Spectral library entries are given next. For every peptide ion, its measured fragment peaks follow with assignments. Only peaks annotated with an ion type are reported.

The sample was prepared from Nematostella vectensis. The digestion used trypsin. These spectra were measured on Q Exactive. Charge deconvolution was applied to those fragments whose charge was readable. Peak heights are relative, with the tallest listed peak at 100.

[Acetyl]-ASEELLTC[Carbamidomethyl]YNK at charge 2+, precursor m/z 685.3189
102.055(28.22) "immonium E"
114.055(4.53) "b1"
129.102(48.19) "y1-18"
130.086(8.87) "y1-17"
133.043(8.52) "immonium C(cam)"
136.076(26.20) "immonium Y"
147.113(22.63) "y1"
183.076(15.28) "b2-18"
189.087(21.47) "int SE-28"
199.071(28.00) "int SE-18"
201.087(20.04) "b2"
215.139(12.68) "int LT"
217.082(46.22) "int SE"
241.082(4.71) "int EE-18"
243.133(9.04) "int EL"
244.130(7.68) "y2-17"
259.092(18.04) "int EE"
261.156(30.08) "y2"
262.085(12.29) "int TC[Carbamidomethyl]"
312.119(59.13) "b3-18"
324.099(4.79) "int C[Carbamidomethyl]Y"
328.113(14.01) "int SEE-18"
330.129(45.24) "b3"
346.125(50.83) "int SEE"
372.176(4.43) "int EEL"
424.220(30.49) "y3"
441.162(15.05) "b4-18"
459.170(100.00) "b4"
572.255(34.74) "b5"
584.248(52.69) "y4"
780.367(7.05) "y6-18"
798.381(71.48) "y6"
894.447(4.14) "y7-17"
911.463(50.88) "y7"
1022.494(12.32) "y8-18"
1040.509(32.74) "y8"
Match confidence: 0.99